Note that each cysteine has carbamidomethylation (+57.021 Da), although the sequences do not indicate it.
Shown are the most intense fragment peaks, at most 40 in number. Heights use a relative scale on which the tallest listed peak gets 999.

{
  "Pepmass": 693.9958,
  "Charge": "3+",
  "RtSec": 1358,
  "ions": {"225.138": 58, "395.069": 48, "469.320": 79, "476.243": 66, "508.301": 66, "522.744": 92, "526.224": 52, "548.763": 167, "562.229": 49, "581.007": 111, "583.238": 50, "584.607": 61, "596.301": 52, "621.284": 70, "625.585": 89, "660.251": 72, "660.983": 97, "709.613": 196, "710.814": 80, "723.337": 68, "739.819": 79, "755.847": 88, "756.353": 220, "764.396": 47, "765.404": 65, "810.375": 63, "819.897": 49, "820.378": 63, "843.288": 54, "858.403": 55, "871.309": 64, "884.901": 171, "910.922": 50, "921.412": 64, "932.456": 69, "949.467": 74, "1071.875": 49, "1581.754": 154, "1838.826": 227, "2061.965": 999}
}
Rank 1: QLAEGASQQAM(ox)NAQEGFKR 90%
Mods: oxidation on M11
Molecular formula: C85H138N28O31S
Monoisotopic mass: 2078.9804 Da
Error: -7.1 ppm
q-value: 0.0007
Protein: Laminin subunit beta-3 (Lamb3, Q61087)
Species: Mus musculus
Neutral mass: 2078.966 Da
Stretches of unproven order: Q1-L2, A3-E4, S7-A10, N12-A13, Q14-R19
Labelled peaks: 1838.826 [y17]; 548.763 [y9^2+]; 1581.754 [y14]; 755.847 [y13^2+]; 949.467 [y8]; 932.456 [y8-NH3]; 910.922 [y17-H2O^2+]; 819.897 [y15^2+]; 764.396 [y6]

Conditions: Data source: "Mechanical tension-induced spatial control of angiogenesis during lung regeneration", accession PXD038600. In terms of species, the sample is from Mus musculus. Sample conditions: strain: C57BL/6; material: lung; extract: extracellular matrix. Peptides were generated by digestion with trypsin. Which instrument? Q Exactive HF.